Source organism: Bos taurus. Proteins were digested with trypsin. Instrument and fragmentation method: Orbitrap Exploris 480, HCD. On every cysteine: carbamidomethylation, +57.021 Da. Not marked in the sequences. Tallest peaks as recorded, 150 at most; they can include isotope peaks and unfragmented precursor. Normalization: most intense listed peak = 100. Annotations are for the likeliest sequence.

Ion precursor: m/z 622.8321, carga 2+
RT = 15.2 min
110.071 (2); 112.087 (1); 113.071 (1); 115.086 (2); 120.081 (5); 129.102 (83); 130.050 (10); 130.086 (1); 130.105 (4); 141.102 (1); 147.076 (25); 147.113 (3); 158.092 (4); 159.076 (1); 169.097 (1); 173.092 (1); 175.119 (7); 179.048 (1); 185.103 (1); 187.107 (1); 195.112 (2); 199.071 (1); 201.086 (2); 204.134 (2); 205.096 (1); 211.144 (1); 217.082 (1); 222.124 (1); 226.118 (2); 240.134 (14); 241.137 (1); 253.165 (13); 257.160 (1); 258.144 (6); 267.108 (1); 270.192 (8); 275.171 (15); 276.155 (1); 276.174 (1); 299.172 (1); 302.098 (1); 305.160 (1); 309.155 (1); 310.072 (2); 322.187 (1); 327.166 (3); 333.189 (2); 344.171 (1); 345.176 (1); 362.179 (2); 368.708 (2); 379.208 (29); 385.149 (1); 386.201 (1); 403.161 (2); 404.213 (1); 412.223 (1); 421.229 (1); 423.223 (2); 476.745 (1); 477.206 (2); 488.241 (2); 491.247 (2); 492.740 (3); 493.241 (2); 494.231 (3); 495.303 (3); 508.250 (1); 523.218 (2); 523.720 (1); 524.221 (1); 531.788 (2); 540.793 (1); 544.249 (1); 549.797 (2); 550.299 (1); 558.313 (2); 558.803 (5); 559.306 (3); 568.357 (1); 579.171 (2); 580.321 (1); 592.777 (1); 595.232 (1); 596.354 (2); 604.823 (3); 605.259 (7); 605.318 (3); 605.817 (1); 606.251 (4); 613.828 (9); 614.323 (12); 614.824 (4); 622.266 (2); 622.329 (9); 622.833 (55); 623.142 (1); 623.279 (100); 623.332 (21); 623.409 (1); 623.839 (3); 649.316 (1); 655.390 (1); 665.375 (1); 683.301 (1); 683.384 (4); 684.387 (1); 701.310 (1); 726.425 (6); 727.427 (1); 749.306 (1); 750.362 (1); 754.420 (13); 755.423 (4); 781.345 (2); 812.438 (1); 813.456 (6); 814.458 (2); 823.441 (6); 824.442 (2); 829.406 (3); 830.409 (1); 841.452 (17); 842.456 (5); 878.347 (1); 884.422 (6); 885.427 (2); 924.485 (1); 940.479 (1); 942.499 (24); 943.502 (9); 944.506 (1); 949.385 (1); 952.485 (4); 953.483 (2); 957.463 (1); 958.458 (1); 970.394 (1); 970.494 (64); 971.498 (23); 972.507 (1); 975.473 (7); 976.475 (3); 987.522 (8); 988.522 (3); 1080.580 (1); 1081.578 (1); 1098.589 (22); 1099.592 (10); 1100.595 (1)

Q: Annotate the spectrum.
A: 147.08: y1, 275.17: y2, 404.21: y3, 491.25: y4, 649.32: y6, 750.36: y7, 975.47: y9, 488.24: y9^2, 270.19: b2, 495.30: b4, 596.35: b5, 683.38: b6, 754.42: b7, 841.45: b8, 421.23: b8^2, 970.49: b9, 1098.59: b10, 549.80: b10^2, 130.05: y1-17, 257.16: y2-18, 258.14: y2-17, 386.20: y3-18, 957.46: y9-18, 253.17: b2-17, 665.38: b6-18, 333.19: b6-18^2, 368.71: b7-18^2, 823.44: b8-18, 412.22: b8-18^2, 952.49: b9-18, 476.75: b9-18^2, 1080.58: b10-18, 540.79: b10-18^2, 568.36: a5, 655.39: a6, 726.43: a7, 813.46: a8, 942.50: a9, 613.83: parent-18^2, 614.32: parent-17^2, 622.83: parent^2, 159.08: int SA, 199.07: int SE-18, 217.08: int SE, 226.12: int PQ, 309.16: int PQT-18, 327.17: int PQT, 345.18: int SEK, 112.09: immonium R-17, 276.17: y2+i, 550.30: b10^2+i, 614.82: parent-17^2+i, 623.33: parent^2+i, 623.84: parent^2+2i, 684.39: b6+i, 727.43: a7+i, 755.42: b7+i, 814.46: a8+i, 824.44: b8-18+i, 842.46: b8+i, 943.50: a9+i, 944.51: a9+2i, 953.48: b9-18+i, 958.46: y9-18+i, 971.50: b9+i, 972.51: b9+2i, 976.48: y9+i, 1081.58: b10-18+i, 1099.59: b10+i, 1100.60: b10+2i

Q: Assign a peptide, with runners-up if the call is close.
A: IRPQTSASEKQ (confidence 99%)

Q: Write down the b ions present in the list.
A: b2, b4, b5, b6, b7, b8, b9 and b10.